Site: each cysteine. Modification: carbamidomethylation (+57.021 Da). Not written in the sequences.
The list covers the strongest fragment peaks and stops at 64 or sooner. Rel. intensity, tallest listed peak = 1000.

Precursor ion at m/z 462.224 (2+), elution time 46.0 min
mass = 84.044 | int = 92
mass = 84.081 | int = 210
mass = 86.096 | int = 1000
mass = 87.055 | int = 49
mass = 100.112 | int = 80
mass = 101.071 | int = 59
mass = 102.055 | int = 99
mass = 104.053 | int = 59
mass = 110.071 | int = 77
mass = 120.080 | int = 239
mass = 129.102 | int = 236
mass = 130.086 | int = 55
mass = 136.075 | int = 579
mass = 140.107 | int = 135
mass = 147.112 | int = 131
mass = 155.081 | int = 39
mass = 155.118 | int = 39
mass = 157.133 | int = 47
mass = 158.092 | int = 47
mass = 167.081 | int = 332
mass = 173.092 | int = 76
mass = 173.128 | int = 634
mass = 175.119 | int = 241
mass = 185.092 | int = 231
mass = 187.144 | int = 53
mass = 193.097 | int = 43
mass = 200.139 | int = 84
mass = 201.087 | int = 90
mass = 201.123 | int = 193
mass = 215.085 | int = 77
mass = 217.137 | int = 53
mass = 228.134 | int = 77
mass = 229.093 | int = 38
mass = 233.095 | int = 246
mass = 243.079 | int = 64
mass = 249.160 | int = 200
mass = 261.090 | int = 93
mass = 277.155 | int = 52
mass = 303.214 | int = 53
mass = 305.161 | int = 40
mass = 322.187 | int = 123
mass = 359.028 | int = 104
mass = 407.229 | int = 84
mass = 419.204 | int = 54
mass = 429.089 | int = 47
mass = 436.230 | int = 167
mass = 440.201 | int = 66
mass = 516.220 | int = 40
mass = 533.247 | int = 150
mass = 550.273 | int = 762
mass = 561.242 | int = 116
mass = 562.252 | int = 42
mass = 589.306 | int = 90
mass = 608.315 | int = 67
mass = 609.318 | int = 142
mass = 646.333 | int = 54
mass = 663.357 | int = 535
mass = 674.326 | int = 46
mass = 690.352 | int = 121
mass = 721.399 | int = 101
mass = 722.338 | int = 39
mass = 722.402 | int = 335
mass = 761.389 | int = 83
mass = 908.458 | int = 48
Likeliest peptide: EMINNFR (prob. 99%)
Bonds covered: 5 of 6 | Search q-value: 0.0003 | Protein match: Carbonic anhydrase 12 (CA12, O43570) | Location: 269-275 | Measured neutral mass: 922.433 Da | Residues whose order the peaks leave open: E1-M2
Peak assignments:
84.04 → immonium E-H2O
86.10 → immonium L/I
87.06 → immonium N
102.06 → a_1
104.05 → immonium M
120.08 → immonium F
158.09 → y_1-NH3
175.12 → y_1
200.14 → internal IN-CO
228.13 → internal IN
229.09 → internal NN
233.10 → a_2
243.08 → b_2-H2O
261.09 → b_2
305.16 → y_2-NH3
322.19 → y_2
419.20 → y_3-NH3
436.23 → y_3
533.25 → y_4-NH3
550.27 → y_4
646.33 → y_5-NH3
663.36 → y_5
Another precursor seems to contribute: YLAEFATGNDRK, charge 3, m/z 462.23; its peaks: y_1 147.11, b_2 277.16, y_2 303.21, y_5 589.31, y_6 690.35, y_7 761.39, y_8 908.46

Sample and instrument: Species in the dataset: Escherichia coli and Homo sapiens. Live, formaldehyde-fixed or fixed+permeabilized A549 cells labeled with 1 mM NHS ester for 30 min, Tris-quenched, formaldehyde reversed by boiling, SP3 cleanup, trypsin digest, C18 ZipTip; nanoLC C18 50 cm, Orbitrap Eclipse DDA stepped HCD. Sample conditions: strain: A549; material: cells; treatment: 4% formaldehyde fixation; dose: 1 mM labeling reagent; time: 30 min labeling; medium: Ham's F-12K with 10% FBS. Proteins were cut into peptides with trypsin. The spectra come from Orbitrap Eclipse, and fragmentation was by HCD.